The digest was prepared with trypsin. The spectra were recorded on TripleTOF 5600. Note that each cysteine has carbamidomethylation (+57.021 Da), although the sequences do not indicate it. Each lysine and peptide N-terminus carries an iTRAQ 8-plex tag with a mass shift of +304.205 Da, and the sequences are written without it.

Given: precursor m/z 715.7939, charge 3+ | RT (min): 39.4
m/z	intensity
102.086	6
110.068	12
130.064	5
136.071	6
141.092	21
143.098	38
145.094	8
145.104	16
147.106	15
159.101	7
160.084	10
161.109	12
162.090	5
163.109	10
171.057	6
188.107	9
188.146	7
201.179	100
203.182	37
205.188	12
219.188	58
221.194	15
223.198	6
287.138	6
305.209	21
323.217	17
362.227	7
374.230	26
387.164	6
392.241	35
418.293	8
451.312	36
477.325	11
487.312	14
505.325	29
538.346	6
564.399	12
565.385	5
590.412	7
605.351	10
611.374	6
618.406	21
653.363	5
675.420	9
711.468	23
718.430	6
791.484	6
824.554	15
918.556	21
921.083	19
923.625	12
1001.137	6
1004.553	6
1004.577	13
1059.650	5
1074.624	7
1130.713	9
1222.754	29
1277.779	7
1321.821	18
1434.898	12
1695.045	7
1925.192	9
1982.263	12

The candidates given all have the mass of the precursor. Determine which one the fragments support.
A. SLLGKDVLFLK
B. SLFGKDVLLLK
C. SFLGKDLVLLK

Choice A, SLLGKDVLFLK. The b and y ions that match come to 13 for A, 6 for B and 5 for C.

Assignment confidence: 0.99
Peaks accounted for: 305.209 whole tag; 392.241 b(1); 451.312 y(1); 477.325 a(2); 487.312 b(2)-H2O; 505.325 b(2); 564.399 y(2); 590.412 a(3); 605.351 internal-GKD; 618.406 b(3); 675.420 b(4); 711.468 y(3); 718.430 internal-LGKD; 791.484 b(9)^2; 824.554 y(4); 923.625 y(5); 1222.754 b(6); 1321.821 b(7); 1434.898 b(8); 1695.045 b(10)